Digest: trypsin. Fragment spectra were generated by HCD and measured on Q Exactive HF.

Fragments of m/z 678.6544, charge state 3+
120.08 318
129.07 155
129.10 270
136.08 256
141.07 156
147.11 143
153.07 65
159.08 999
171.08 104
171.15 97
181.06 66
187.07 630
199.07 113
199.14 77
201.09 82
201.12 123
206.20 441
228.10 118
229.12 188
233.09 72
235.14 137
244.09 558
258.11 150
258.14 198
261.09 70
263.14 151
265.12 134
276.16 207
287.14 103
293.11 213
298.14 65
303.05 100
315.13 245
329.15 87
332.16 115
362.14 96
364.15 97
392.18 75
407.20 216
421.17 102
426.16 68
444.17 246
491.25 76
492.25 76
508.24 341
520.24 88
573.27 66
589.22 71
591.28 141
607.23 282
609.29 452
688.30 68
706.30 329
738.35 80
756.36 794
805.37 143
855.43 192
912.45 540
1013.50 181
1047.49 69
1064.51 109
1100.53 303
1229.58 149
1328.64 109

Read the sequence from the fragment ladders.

Precursor m/z 678.6544 at 3+ works out to 2032.941 Da neutral mass.

y ions read from the C-terminal end; the starting point is water plus a proton (19.018):
y1 147.11: +128.09 = K
y2 276.16: +129.05 = E
y3 407.20: +131.04 = M
y4 508.24: +101.04 = T
y5 609.29: +101.05 = T
y6 756.36: +147.07 = F
y7 855.43: +99.07 = V
y8 912.45: +57.02 = G
y9 1013.50: +101.05 = T
y10 1100.53: +87.03 = S
y11 1229.58: +129.05 = E
y12 1328.64: +99.06 = V
Step from the final y ion to the whole peptide (MH+): 705.31 = residues left unassigned

b series, reading in from the N-terminus, initial value a proton (1.007):
b? 187.07: +186.06 = a gap consistent with W, or A + D, or E + G
b? 244.09: +57.02 = G
b? 315.13: +71.04 = A
b? 444.17: +129.04 = E
b? 607.23: +163.06 = Y
b? 706.30: +99.07 = V
b? 805.37: +99.07 = V

Together the steps give [gap 186.06]GAEYVVESTGVFTTMEK, with each open stretch written as its mass.

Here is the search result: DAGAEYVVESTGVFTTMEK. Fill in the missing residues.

DA accounts for the 186.06 gap (calc. 186.064).
The peptide's calculated mass is 2032.930 Da.

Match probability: 99%
Fragment matches:
y1 +K 147.11
y2 +E 276.16
y3 +M 407.20
y4 +T 508.24
y5 +T 609.29
y6 +F 756.36
y7 +V 855.43
y8 +G 912.45
y9 +T 1013.50
y10 +S 1100.53
y11 +E 1229.58
y12 +V 1328.64
b2 +DA 187.07
b3 +G 244.09
b4 +A 315.13
b5 +E 444.17
b6 +Y 607.23
b7 +V 706.30
b8 +V 805.37
y1-H2O 129.10
y2-H2O 258.14
y5-H2O 591.28
y6-H2O 738.35
b5-H2O 426.16
b6-H2O 589.22
b7-H2O 688.30
a2 159.08
a4 287.14
int(AG) 129.07
int(VV-CO) 171.15
int(VV) 199.14
int(AE) 201.09
int(VE-CO) 201.12
int(VE) 229.12
int(TM) 233.09
int(YV-CO) 235.14
int(GAE) 258.11
int(ME) 261.09
int(YV) 263.14
int(EY-CO) 265.12
int(EY) 293.11
int(AGAE) 329.15
int(TME) 362.14
int(AEY) 364.15
int(EYV) 392.18
int(GAEY) 421.17
int(EYVV) 491.25
immonium F 120.08
immonium Y 136.08